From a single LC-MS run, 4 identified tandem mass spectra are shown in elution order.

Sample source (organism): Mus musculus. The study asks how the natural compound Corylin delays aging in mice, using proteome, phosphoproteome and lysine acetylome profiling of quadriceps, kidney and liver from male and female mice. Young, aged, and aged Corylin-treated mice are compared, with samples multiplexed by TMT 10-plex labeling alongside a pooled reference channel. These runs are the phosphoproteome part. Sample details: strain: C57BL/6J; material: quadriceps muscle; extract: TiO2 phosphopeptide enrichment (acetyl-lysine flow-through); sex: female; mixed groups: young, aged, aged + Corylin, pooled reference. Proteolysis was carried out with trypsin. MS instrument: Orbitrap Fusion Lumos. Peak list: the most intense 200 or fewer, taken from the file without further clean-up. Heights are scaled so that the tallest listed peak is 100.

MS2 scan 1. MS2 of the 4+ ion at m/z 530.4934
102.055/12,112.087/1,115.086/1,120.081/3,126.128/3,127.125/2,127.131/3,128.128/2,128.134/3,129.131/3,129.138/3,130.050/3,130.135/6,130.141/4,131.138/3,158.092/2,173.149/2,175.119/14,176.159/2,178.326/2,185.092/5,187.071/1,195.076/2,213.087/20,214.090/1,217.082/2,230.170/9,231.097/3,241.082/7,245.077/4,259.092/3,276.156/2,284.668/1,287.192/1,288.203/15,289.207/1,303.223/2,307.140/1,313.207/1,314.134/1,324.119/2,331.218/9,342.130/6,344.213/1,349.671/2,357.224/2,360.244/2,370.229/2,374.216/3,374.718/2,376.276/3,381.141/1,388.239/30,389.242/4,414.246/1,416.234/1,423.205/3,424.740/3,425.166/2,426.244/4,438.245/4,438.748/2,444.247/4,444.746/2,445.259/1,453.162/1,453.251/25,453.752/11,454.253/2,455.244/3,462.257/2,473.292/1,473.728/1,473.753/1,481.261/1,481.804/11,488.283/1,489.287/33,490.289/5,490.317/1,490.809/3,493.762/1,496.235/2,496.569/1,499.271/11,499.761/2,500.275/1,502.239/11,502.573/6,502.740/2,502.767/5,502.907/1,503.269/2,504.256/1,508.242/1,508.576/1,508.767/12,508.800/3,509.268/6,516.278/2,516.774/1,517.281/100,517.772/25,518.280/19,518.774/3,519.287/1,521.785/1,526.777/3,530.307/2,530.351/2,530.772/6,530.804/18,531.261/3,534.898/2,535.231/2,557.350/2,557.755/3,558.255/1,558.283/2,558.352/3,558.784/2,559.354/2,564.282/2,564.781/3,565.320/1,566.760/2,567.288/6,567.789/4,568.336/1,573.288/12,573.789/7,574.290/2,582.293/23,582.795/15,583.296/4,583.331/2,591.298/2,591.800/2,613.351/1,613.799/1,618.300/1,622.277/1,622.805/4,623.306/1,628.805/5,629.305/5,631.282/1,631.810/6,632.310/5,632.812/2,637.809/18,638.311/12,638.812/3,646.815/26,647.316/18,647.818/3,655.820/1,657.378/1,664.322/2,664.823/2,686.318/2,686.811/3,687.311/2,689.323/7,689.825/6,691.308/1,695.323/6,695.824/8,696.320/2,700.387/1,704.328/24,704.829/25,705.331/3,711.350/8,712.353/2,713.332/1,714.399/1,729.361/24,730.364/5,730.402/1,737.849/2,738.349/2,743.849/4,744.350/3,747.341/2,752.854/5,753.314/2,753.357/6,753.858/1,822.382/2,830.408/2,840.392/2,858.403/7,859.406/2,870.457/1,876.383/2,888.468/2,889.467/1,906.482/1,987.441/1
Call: [TMT6plex]-TGEPDEEEGTFRSS[Phospho]IR
Probability correct: 0.85
Also possible: [TMT6plex]-TGEPDEEEGTFRS[Phospho]SIR [0.15]
Localization is not certain.
Mods: a TMT 6/10/11-plex tag on the N-terminus and phosphorylation on S14 | Monoisotopic mass: 2117.9469 Da | Precursor mass error: -1.2 ppm
Fragment annotation (best match): 175.12: y1 +R, 288.20: y2 +I, 349.67: y5^2 +RSS[Phospho], 423.21: y6^2 +F, 473.73: y7^2 +T, 502.24: y8^2 +G, 566.76: y9^2 +E, 631.28: y10^2 +E, 753.31: y12^2 +DE, 534.90: y13^3 +P, 331.22: b1 +[TMT6plex]-T, 388.24: b2 +G, 517.28: b3 +E, 729.36: b5 +PD, 858.40: b6 +E, 987.44: b7 +E, 158.09: y1-17, 357.22: y3-98, 374.22: y6-98^2, 424.74: y7-98^2, 453.25: y8-98^2, 517.77: y9-98^2, 557.76: y9-18^2, 582.29: y10-98^2, 622.28: y10-18^2, 646.82: y11-98^2, 704.33: y12-98^2, 752.85: y13-98^2, 370.23: b2-18, 499.27: b3-18, 711.35: b5-18, 840.39: b6-18, 303.22: a1, 360.24: a2, 489.29: a3, 830.41: a6, 185.09: int. PD-28, 187.07: int. GE, 213.09: int. PD, 217.08: int. DE-28, 231.10: int. EE-28, 241.08: int. EE-18, 245.08: int. DE, 259.09: int. EE, 324.12: int. EPD-18, 342.13: int. EPD, 102.06: imm(E), 112.09: imm(R-17), 120.08: imm(F), 230.17: cleaved tag, 126.13: reporter, 127.13: reporter, 127.13: reporter, 128.13: reporter, 128.13: reporter, 129.13: reporter, 129.14: reporter, 130.14: reporter, 130.14: reporter, 131.14: reporter, 214.09: int. PD isotope, 289.21: y2 isotope, 374.72: y6-98^2 isotope, 389.24: b2 isotope, 453.75: y8-98^2 isotope, 454.25: y8-98^2 2nd isotope, 490.29: a3 isotope, 500.28: b3-18 isotope, 502.74: y8^2 isotope, 518.28: b3 isotope, 519.29: b3 2nd isotope, 535.23: y13^3 isotope, 558.26: y9-18^2 isotope, 582.80: y10-98^2 isotope, 583.30: y10-98^2 2nd isotope, 647.32: y11-98^2 isotope, 647.82: y11-98^2 2nd isotope, 704.83: y12-98^2 isotope, 705.33: y12-98^2 2nd isotope, 712.35: b5-18 isotope, 730.36: b5 isotope, 753.36: y13-98^2 isotope, 753.86: y13-98^2 2nd isotope, 859.41: b6 isotope

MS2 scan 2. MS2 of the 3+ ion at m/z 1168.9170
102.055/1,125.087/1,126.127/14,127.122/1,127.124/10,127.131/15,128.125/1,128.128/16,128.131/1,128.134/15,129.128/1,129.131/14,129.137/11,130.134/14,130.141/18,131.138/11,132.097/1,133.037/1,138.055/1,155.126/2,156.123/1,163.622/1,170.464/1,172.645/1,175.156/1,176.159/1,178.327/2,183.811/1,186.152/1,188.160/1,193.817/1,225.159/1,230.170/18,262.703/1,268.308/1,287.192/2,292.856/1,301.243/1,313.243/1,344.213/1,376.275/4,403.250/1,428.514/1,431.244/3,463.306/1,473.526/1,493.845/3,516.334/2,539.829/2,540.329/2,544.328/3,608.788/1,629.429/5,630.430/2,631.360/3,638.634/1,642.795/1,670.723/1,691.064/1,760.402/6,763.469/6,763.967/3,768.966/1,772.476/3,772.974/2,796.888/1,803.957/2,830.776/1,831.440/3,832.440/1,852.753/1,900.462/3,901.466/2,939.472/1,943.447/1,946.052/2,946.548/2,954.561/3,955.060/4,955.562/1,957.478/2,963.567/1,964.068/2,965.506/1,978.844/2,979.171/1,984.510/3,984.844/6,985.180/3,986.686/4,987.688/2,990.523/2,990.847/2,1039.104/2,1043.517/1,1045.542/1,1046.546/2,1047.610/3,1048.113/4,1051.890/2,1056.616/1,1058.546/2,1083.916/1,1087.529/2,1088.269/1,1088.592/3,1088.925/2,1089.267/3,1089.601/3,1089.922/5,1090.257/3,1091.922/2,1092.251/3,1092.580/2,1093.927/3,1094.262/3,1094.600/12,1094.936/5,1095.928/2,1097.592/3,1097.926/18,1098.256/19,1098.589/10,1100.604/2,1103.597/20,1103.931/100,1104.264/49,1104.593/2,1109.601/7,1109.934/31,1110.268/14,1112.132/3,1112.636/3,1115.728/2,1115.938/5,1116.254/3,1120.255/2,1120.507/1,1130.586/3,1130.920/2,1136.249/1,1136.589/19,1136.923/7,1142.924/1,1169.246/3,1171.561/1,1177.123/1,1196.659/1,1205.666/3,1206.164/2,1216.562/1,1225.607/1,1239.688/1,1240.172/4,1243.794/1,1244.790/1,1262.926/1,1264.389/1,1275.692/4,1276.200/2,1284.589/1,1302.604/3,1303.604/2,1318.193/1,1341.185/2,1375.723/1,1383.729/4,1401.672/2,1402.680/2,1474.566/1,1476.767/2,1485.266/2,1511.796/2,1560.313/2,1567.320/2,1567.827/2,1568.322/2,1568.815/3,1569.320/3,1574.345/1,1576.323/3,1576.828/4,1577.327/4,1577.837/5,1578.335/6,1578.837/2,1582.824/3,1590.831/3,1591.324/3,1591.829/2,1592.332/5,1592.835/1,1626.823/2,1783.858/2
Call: [TMT6plex]-GGSISEAS[Phospho]GEESVPLGDRGS[Phospho]QEK[TMT6plex]PRK[TMT6plex]
Probability correct: 0.95
Mods: a TMT 6/10/11-plex tag on the N-terminus, phosphorylation on S8, phosphorylation on S20, a TMT 6/10/11-plex tag on K23 and a TMT 6/10/11-plex tag on K26 | Monoisotopic mass: 3503.7267 Da | Precursor mass error: +0.7 ppm
Fragment annotation: 376.28: y1 +K[TMT6plex], 629.43: y3 +PR, 986.69: y4 +K[TMT6plex], 493.85: y4^2, 1115.73: y5 +E, 1243.79: y6 +Q, 287.19: b1 +[TMT6plex]-G, 344.21: b2 +G, 431.24: b3 +S, 544.33: b4 +I, 631.36: b5 +S, 760.40: b6 +E, 831.44: b7 +A, 763.47: y9-98^2, 954.56: y13-98^2, 1047.61: y15-98^2, 1112.13: y16-98^2, 900.46: b8-98, 957.48: b9-98, 1302.60: b12-98, 1401.67: b13-98, 1783.86: b17-98, 403.25: a3, 516.33: a4, 1136.25: precursor-98^3, 102.06: imm(E), 230.17: cleaved tag, 126.13: reporter, 127.12: reporter, 127.12: reporter, 127.13: reporter, 128.13: reporter, 128.13: reporter, 128.13: reporter, 128.13: reporter, 129.13: reporter, 129.13: reporter, 129.14: reporter, 130.13: reporter, 130.14: reporter, 131.14: reporter, 630.43: y3 isotope, 763.97: y9-98^2 isotope, 832.44: b7 isotope, 901.47: b8-98 isotope, 955.06: y13-98^2 isotope, 955.56: y13-98^2 2nd isotope, 987.69: y4 isotope, 1048.11: y15-98^2 isotope, 1112.64: y16-98^2 isotope, 1244.79: y6 isotope, 1303.60: b12-98 isotope, 1402.68: b13-98 isotope

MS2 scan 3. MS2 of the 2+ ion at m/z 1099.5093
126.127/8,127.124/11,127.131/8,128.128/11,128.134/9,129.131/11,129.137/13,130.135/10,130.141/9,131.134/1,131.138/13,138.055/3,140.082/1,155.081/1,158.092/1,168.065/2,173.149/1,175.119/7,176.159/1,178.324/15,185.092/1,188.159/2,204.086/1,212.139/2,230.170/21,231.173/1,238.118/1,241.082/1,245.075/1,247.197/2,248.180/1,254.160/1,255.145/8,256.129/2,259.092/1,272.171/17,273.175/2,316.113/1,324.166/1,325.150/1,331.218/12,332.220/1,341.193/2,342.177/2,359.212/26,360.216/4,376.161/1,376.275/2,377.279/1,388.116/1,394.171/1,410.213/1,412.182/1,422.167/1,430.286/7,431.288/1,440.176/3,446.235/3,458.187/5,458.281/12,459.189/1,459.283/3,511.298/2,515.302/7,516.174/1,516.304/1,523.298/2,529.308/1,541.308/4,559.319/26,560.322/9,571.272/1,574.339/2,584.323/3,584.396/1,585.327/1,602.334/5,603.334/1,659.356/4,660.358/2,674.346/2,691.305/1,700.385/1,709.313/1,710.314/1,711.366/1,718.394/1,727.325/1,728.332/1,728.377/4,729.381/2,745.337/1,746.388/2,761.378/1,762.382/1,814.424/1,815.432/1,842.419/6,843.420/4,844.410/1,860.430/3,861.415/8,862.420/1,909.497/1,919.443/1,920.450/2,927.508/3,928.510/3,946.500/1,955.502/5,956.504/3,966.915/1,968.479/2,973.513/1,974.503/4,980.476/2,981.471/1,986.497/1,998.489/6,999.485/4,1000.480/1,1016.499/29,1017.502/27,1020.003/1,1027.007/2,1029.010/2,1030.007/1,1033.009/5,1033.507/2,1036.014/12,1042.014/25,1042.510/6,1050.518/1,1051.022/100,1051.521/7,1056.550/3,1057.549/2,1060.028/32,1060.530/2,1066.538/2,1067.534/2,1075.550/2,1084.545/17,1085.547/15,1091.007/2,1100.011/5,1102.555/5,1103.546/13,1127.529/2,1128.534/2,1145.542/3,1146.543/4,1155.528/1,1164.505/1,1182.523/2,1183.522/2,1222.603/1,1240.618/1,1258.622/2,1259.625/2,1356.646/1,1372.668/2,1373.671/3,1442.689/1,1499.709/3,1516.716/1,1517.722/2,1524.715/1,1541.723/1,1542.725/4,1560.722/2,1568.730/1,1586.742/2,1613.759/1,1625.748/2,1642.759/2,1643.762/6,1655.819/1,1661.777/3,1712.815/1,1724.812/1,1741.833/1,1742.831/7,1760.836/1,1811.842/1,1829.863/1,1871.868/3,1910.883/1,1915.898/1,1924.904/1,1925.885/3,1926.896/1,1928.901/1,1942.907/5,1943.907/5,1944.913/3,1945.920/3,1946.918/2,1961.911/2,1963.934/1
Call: [TMT6plex]-EVGSGS[Phospho]NLEPGTSDLSSPR
Probability correct: 0.99
Mods: a TMT 6/10/11-plex tag on the N-terminus and phosphorylation on S6 | Monoisotopic mass: 2197.0103 Da | Precursor mass error: -2.8 ppm
Fragment annotation: 175.12: y1 +R, 272.17: y2 +P, 446.24: y4 +SS, 559.32: y5 +L, 674.35: y6 +D, 761.38: y7 +S, 919.44: y9 +GT, 1016.50: y10 +P, 1145.54: y11 +E, 1258.62: y12 +L, 1372.67: y13 +N, 359.21: b1 +[TMT6plex]-E, 458.28: b2 +V, 515.30: b3 +G, 602.33: b4 +S, 659.36: b5 +G, 1182.52: b9, 158.09: y1-17, 254.16: y2-18, 255.15: y2-17, 341.19: y3-18, 342.18: y3-17, 541.31: y5-18, 844.41: y8-18, 998.49: y10-18, 1127.53: y11-18, 1240.62: y12-18, 1642.76: y17-98, 584.32: b4-18, 728.38: b6-98, 842.42: b7-98, 955.50: b8-98, 1084.55: b9-98, 1164.51: b9-18, 1541.72: b14-98, 1741.83: b16-98, 331.22: a1, 430.29: a2, 574.34: a4, 1050.52: precursor-98^2, 1091.01: precursor-17^2, 238.12: int. PGT-18, 256.13: int. PGT, 458.19: int. PGTSD, 571.27: int. PGTSDL, 230.17: cleaved tag, 126.13: reporter, 127.12: reporter, 127.13: reporter, 128.13: reporter, 128.13: reporter, 129.13: reporter, 129.14: reporter, 130.14: reporter, 130.14: reporter, 131.13: reporter, 131.14: reporter, 231.17: cleaved tag isotope, 273.18: y2 isotope, 332.22: a1 isotope, 360.22: b1 isotope, 431.29: a2 isotope, 459.19: int. PGTSD isotope, 459.28: b2 isotope, 516.30: b3 isotope, 560.32: y5 isotope, 585.33: b4-18 isotope, 603.33: b4 isotope, 660.36: b5 isotope, 729.38: b6-98 isotope, 843.42: b7-98 isotope, 956.50: b8-98 isotope, 999.49: y10-18 isotope, 1000.48: y10-18 2nd isotope, 1017.50: y10 isotope, 1085.55: b9-98 isotope, 1128.53: y11-18 isotope, 1183.52: b9 isotope, 1259.63: y12 isotope

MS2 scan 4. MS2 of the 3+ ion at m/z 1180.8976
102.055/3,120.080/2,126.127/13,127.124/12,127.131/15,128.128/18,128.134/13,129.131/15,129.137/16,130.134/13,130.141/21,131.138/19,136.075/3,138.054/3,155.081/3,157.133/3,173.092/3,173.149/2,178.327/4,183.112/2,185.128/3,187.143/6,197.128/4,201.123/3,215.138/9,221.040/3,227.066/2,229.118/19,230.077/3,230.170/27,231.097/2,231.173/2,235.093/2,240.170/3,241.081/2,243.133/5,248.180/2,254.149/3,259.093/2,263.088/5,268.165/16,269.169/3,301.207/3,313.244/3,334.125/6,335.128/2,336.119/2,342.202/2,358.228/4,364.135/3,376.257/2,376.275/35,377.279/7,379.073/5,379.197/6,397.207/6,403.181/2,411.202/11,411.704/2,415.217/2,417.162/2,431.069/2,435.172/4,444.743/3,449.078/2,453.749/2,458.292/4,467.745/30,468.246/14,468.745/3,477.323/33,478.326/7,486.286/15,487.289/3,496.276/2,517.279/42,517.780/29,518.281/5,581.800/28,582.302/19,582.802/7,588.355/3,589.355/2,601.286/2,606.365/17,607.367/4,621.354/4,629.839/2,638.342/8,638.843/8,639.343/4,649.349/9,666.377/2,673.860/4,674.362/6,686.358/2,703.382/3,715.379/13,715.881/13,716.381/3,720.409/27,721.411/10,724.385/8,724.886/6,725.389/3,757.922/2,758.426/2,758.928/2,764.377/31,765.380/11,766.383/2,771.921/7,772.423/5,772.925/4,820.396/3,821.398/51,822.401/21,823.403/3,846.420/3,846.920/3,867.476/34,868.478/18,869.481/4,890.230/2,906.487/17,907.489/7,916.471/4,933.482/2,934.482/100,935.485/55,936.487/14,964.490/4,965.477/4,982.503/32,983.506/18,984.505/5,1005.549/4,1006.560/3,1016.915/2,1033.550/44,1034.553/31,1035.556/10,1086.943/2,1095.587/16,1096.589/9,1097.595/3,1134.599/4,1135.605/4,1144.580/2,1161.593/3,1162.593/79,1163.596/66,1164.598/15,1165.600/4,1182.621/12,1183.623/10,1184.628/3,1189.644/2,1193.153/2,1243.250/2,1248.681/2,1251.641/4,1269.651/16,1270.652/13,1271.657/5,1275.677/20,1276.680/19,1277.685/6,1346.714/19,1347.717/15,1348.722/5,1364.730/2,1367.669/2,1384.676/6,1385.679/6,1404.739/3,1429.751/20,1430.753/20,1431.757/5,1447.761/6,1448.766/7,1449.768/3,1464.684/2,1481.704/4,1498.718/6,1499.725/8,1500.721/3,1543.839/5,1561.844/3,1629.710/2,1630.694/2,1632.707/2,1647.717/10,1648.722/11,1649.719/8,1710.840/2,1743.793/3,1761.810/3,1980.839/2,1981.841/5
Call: [TMT6plex]-AGQYDGLVELATIC[Methylthio]ALC[Methylthio]NDSSLDFNETK[TMT6plex]
Probability correct: 0.99
Mods: a TMT 6/10/11-plex tag on the N-terminus, methylthio (MMTS) blocking on C14, methylthio (MMTS) blocking on C17 and a TMT 6/10/11-plex tag on K28 | Monoisotopic mass: 3539.6698 Da | Precursor mass error: +0.3 ppm
Fragment annotation: 376.28: y1 +K[TMT6plex], 477.32: y2 +T, 606.37: y3 +E, 720.41: y4 +N, 867.48: y5 +F, 982.50: y6 +D, 1095.59: y7 +L, 1182.62: y8 +S, 1269.65: y9 +S, 1384.68: y10 +D, 1498.72: y11 +N, 1647.72: y12 +C[Methylthio], 1980.84: y15 +C[Methylthio]AL, 301.21: b1 +[TMT6plex]-A, 358.23: b2 +G, 486.29: b3 +Q, 649.35: b4 +Y, 764.38: b5 +D, 821.40: b6 +G, 934.48: b7 +L, 1033.55: b8 +V, 1162.59: b9 +E, 1275.68: b10 +L, 1346.71: b11 +A, 1447.76: b12 +T, 588.36: y3-18, 703.38: y4-17, 964.49: y6-18, 965.48: y6-17, 1251.64: y9-18, 1481.70: y11-17, 1629.71: y12-18, 1630.69: y12-17, 916.47: b7-18, 1144.58: b9-18, 1429.75: b12-18, 458.29: a3, 621.35: a4, 906.49: a7, 1005.55: a8, 1134.60: a9, 155.08: int. AT-18, 157.13: int. LA-28, 173.09: int. AT, 183.11: int. SL-18, 185.13: int. LA, 187.14: int. TI-28, 197.13: int. TI-18, 201.12: int. SL, 215.14: int. TI, 221.04: int. C[Methylthio]A, 229.12: int. VE, 230.08: int. ND, 231.10: int. ET, 235.09: int. IC[Methylthio]-28, 243.13: int. EL, 263.09: int. IC[Methylthio], 334.13: int. IC[Methylthio]A, 336.12: int. YDG, 342.20: int. LVE, 364.14: int. TIC[Methylthio], 379.07: int. C[Methylthio]ND, 403.18: int. DSSL, 415.22: int. ELAT, 435.17: int. ATIC[Methylthio], 102.06: imm(E), 120.08: imm(F), 136.08: imm(Y), 230.17: cleaved tag, 126.13: reporter, 127.12: reporter, 127.13: reporter, 128.13: reporter, 128.13: reporter, 129.13: reporter, 129.14: reporter, 130.13: reporter, 130.14: reporter, 131.14: reporter, 231.17: cleaved tag isotope, 335.13: int. IC[Methylthio]A isotope, 377.28: y1 isotope, 478.33: y2 isotope, 487.29: b3 isotope, 589.36: y3-18 isotope, 607.37: y3 isotope, 721.41: y4 isotope, 765.38: b5 isotope, 766.38: b5 2nd isotope, 822.40: b6 isotope, 823.40: b6 2nd isotope, 868.48: y5 isotope, 869.48: y5 2nd isotope, 907.49: a7 isotope, 935.49: b7 isotope, 936.49: b7 2nd isotope, 983.51: y6 isotope, 984.51: y6 2nd isotope, 1006.56: a8 isotope, 1034.55: b8 isotope, 1035.56: b8 2nd isotope, 1096.59: y7 isotope, 1097.60: y7 2nd isotope, 1135.61: a9 isotope, 1163.60: b9 isotope, 1164.60: b9 2nd isotope, 1165.60: b9 3rd isotope, 1183.62: y8 isotope, 1184.63: y8 2nd isotope, 1270.65: y9 isotope, 1271.66: y9 2nd isotope, 1276.68: b10 isotope, 1277.69: b10 2nd isotope, 1347.72: b11 isotope, 1348.72: b11 2nd isotope, 1385.68: y10 isotope, 1430.75: b12-18 isotope, 1431.76: b12-18 2nd isotope, 1448.77: b12 isotope, 1449.77: b12 2nd isotope, 1499.73: y11 isotope, 1500.72: y11 2nd isotope, 1648.72: y12 isotope, 1649.72: y12 2nd isotope, 1981.84: y15 isotope